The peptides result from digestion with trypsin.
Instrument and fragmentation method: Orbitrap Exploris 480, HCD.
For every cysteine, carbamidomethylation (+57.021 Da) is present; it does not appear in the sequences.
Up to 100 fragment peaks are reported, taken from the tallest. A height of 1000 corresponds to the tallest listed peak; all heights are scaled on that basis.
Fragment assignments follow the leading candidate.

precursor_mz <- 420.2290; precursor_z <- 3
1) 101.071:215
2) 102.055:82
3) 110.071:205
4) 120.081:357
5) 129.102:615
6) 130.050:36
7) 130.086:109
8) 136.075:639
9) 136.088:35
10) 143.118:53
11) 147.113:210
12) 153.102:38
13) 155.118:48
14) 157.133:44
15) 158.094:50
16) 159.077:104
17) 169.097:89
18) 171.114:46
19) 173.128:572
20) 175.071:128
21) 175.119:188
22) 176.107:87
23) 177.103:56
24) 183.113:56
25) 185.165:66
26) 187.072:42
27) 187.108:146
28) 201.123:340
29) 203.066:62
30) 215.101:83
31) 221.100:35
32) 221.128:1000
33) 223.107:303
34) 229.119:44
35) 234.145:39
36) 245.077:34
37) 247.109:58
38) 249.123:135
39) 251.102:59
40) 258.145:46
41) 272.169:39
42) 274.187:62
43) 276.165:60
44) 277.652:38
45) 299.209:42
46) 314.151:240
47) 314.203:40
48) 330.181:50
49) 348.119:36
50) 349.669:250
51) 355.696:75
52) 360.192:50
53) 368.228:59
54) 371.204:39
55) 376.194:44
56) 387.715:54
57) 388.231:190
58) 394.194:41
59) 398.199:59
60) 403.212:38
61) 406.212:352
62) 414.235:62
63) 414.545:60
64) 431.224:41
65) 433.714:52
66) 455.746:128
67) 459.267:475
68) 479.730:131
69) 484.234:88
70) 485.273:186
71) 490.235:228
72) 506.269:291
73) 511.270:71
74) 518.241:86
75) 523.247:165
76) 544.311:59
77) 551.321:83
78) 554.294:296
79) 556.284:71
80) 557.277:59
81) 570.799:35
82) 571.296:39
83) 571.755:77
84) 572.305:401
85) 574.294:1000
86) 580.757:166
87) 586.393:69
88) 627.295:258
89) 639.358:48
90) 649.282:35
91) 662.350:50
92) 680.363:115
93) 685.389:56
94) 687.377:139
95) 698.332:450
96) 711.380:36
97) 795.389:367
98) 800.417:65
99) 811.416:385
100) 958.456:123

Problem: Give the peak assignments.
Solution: {"175.12": "y1 +R", "274.19": "y2 +V", "388.23": "y3 +N", "459.27": "y4 +A", "574.29": "y5 +D", "687.38": "y6 +L", "387.72": "y7 2+ +S", "299.21": "b3 +KAV", "414.24": "b4 +D", "485.27": "b5 +A", "572.31": "b6 +S", "685.39": "b7 +L", "800.42": "b8 +D", "158.09": "y1-NH3", "371.20": "y3-NH3", "556.28": "y5-H2O", "557.28": "y5-NH3", "183.11": "b2-NH3", "554.29": "b6-H2O", "277.65": "b6-H2O 2+", "544.31": "a6"}

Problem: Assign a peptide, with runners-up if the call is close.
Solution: KAVDASLDANVR - firm, 99%
Probably co-isolated: VDSYDEFKEK, charge 3, m/z 420.53; its peaks: y1 147.11, b2 215.10, y4 551.32, y5 680.36, y6 795.39, y7 958.46